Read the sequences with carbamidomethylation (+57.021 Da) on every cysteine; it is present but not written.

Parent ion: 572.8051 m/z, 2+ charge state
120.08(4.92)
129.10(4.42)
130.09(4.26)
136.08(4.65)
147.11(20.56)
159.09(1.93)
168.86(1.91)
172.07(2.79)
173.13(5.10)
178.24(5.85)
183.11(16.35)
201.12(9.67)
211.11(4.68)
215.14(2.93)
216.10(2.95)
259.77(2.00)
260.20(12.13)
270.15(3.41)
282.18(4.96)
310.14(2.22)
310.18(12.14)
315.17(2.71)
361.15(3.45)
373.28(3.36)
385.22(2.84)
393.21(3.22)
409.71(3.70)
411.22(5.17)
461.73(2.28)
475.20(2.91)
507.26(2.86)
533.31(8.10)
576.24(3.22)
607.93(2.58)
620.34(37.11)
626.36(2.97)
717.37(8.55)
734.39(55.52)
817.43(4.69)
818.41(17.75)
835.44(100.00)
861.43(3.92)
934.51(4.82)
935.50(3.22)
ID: [Gln->pyro-Glu]-QVVTNSCLLK
Chance of being right: 99%
Alternative assignments: none
Modifications: cyclisation to pyroglutamate on the N-terminus; Theoretical neutral mass: 1143.5958 Da; Error: -0.1 ppm; Explained intensity: 87%
Matched peaks:
  129.10 y1-H2O
  130.09 y1-NH3
  147.11 y1
  173.13 VT-CO internal
  183.11 a2
  201.12 VT internal
  211.11 b2
  216.10 TN internal
  260.20 y2
  282.18 a3
  310.18 b3
  315.17 VTN internal
  361.15 SCL internal
  373.28 y3
  393.21 b4-H2O
  409.71 y7-NH3++
  411.22 b4
  475.20 NSCL internal
  507.26 b5-H2O
  533.31 y4
  620.34 y5
  717.37 y6-NH3
  734.39 y6
  817.43 y7-H2O
  818.41 y7-NH3
  835.44 y7
  934.51 y8

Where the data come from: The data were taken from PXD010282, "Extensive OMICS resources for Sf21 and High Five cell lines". Species listed for the study: Spodoptera frugiperda and Trichoplusia ni. Conditions of this sample: strain: High Five; material: cells; extract: tryptic peptides, high pH reversed-phase prefractionated; method: MaxQuant Andromeda peak list, HCD FTMS. The peptides result from digestion with trypsin. Multiply charged fragments may be listed at their singly charged m/z, since the data were charge-deconvoluted.